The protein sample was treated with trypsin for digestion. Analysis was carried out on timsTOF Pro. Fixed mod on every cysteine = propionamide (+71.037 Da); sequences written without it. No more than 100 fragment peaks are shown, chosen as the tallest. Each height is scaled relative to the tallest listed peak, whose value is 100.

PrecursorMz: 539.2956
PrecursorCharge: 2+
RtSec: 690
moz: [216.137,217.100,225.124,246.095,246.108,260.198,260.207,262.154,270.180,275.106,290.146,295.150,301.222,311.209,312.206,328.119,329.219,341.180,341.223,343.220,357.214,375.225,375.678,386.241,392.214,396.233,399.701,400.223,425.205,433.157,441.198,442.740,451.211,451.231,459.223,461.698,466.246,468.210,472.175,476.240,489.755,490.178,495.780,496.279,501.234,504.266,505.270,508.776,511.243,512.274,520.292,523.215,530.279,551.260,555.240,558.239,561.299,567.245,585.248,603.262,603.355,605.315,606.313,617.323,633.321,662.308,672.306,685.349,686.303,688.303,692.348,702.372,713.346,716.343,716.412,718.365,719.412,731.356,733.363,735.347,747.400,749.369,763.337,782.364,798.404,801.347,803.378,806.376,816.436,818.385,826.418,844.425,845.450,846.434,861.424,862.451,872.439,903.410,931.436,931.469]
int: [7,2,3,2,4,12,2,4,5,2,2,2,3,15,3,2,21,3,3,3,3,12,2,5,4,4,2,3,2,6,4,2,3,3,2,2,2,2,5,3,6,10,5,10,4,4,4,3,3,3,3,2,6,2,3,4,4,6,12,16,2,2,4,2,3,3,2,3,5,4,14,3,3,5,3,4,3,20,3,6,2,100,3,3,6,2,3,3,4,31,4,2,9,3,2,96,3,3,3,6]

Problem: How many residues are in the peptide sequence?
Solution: It has 10 residues.

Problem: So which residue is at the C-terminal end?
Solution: Lysine, K.

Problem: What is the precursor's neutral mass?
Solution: In daltons, 1076.577, from (m/z − 1.00728) × 2.

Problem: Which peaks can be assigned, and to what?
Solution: b2+ at 216.137, internal GST at 246.108, y2+ at 260.198, a3+ at 301.222, b3-H2O+ at 311.209, b3+ at 329.219, y3-H2O+ at 357.214, y3+ at 375.225, b4+ at 386.241, internal STEN[+0.9840] at 433.157, b9++ at 466.246, y9++ at 495.780, y4+ at 504.266, y5+ at 605.315, b7-H2O+ at 685.349, y6+ at 692.348, y7-H2O+ at 731.356, y7+ at 749.369, b8+ at 818.385, y8+ at 862.451, b9+ at 931.469

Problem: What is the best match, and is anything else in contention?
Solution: SKIGSTEN[+0.9840]LK (confidence 99%)

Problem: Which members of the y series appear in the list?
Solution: y2, y3, y4, y5, y6, y7, y8 and y9.

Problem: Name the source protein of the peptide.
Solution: Microtubule-associated protein tau (MAPT, P10636), residues 575 to 584.

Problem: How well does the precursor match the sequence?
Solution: Referenced to the computed m/z of 539.2930, the error is +4.9 ppm.